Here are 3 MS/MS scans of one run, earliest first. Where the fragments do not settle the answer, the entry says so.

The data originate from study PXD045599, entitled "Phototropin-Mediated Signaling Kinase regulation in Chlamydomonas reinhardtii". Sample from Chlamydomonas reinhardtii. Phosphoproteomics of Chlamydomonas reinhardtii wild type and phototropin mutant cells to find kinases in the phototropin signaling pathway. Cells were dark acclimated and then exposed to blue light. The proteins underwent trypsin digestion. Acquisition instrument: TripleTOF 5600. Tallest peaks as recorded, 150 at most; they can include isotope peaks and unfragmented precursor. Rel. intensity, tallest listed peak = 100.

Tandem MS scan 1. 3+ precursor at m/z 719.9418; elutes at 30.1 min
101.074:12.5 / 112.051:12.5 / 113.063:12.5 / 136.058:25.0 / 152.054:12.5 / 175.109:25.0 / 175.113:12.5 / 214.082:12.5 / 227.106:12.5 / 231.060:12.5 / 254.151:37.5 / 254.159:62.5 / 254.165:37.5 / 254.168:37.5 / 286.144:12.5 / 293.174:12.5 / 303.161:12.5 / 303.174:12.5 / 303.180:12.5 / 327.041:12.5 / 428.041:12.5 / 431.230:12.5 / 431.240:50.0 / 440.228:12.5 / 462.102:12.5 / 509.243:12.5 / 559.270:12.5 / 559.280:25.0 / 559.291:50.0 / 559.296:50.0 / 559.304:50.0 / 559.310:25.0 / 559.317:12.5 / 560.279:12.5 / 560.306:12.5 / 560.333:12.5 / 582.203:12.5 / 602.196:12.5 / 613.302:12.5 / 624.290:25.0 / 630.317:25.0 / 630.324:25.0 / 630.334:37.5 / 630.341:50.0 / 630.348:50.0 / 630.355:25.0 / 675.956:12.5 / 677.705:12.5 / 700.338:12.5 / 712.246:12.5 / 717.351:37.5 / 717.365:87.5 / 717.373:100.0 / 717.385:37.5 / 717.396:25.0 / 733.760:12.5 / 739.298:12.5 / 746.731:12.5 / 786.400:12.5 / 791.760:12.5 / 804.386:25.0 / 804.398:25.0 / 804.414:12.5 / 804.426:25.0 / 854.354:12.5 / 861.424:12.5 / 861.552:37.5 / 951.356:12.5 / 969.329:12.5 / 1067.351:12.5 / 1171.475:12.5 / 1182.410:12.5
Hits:
- RPGES[+79.9663]DDDDDDGSSAQQQR - firm, 99%
Modified residues: phosphorylation on S5; Error: +7.2 ppm; Matched intensity: 28%
Peak assignments: 717.365 [y6], 254.159 [b2], 431.240 [y3], 559.296 [y4], 630.334 [y5], 804.398 [y7], 293.174 [b3-H2O], 303.180 [y2], 440.228 [b4], 509.243 [b5-H3PO4], 613.302 [y5-NH3], 677.705 [b12++], 700.338 [y6-NH3], 739.298 [b7-H3PO4], 786.400 [y7-H2O], 791.760 [b15-NH3++], 861.424 [y8], 1067.351 [b9]

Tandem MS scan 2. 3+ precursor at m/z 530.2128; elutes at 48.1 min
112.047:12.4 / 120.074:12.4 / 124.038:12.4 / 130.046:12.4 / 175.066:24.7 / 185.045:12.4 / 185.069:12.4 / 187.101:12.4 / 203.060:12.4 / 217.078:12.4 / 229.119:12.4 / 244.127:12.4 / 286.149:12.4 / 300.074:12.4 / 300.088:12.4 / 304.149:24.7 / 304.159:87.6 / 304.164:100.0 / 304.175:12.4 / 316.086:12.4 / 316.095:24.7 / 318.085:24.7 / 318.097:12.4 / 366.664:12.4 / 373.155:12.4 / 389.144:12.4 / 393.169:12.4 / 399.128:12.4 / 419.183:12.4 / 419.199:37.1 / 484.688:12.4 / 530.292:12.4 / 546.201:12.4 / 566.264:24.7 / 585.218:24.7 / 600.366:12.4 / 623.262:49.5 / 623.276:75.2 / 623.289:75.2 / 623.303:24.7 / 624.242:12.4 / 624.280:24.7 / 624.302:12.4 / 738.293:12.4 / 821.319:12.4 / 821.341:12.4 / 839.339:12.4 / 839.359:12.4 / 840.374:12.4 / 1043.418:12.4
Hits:
- DSDVEGM[+15.9949]TDGFDER - firm, 99%
Modified residues: oxidation on M7; Error: +10.7 ppm; Matched intensity: 31%
Peak assignments: 304.159 [y2], 623.276 [y5], 566.264 [y4], 585.218 [b6-H2O], 286.149 [y2-H2O], 300.088 [b3-H2O], 318.097 [b3], 419.183 [y3], 484.688 [y8-H2O++], 546.201 [b5], 738.293 [y6], 821.341 [y7-H2O], 839.359 [y7], 1043.418 [y9]

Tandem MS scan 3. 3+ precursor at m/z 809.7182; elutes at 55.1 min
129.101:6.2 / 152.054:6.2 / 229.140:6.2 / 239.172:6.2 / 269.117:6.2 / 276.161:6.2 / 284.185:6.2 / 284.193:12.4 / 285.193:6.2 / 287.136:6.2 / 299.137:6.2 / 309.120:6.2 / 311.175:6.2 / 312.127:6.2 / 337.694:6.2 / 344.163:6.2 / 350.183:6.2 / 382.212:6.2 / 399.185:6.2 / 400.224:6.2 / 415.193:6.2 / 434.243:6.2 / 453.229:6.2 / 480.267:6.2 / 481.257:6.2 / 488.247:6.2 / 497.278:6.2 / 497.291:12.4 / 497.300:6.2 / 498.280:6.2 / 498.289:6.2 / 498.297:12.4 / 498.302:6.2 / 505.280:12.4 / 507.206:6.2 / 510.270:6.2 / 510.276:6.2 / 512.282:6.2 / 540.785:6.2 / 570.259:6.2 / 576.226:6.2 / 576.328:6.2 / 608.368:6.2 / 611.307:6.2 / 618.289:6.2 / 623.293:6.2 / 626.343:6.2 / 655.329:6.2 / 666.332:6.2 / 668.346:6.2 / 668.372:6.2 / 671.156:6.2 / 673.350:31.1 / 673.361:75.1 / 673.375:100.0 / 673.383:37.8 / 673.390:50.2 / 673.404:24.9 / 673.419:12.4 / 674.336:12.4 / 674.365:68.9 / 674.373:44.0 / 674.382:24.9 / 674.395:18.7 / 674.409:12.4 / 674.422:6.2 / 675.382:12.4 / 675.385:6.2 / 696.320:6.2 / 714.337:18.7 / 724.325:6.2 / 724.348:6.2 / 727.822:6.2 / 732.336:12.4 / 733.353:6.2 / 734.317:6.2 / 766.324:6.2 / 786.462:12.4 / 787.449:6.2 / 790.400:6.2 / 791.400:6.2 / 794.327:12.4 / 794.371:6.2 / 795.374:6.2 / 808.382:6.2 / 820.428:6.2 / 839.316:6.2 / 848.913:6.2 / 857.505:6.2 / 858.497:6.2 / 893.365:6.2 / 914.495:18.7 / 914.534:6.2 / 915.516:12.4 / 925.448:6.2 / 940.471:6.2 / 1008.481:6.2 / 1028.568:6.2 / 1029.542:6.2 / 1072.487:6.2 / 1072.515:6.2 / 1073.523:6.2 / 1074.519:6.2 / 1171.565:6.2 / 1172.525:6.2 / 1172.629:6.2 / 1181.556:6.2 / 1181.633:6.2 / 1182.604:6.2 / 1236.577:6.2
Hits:
- AAGSGALGM[+15.9949]PGASSTS[+79.9663]GGGALPAASATR - speculative, 30%
- AAGSGALGM[+15.9949]PGASS[+79.9663]TSGGGALPAASATR - speculative, 20%
- AAGSGALGM[+15.9949]PGAS[+79.9663]STSGGGALPAASATR - speculative, 20%
- AAGSGALGM[+15.9949]PGASST[+79.9663]SGGGALPAASATR - speculative, 15%
Peak assignments, assuming the first: 673.361 [y7], 714.337 [b9-H2O], 914.495 [y10], 505.280 [y5], 732.336 [b9], 786.462 [y8], 287.136 [b4], 344.163 [b5], 415.193 [b6], 434.243 [y4], 488.247 [y5-NH3], 510.270 [b7-H2O], 668.346 [b9-CH4SO], 857.505 [y9], 1028.568 [y12]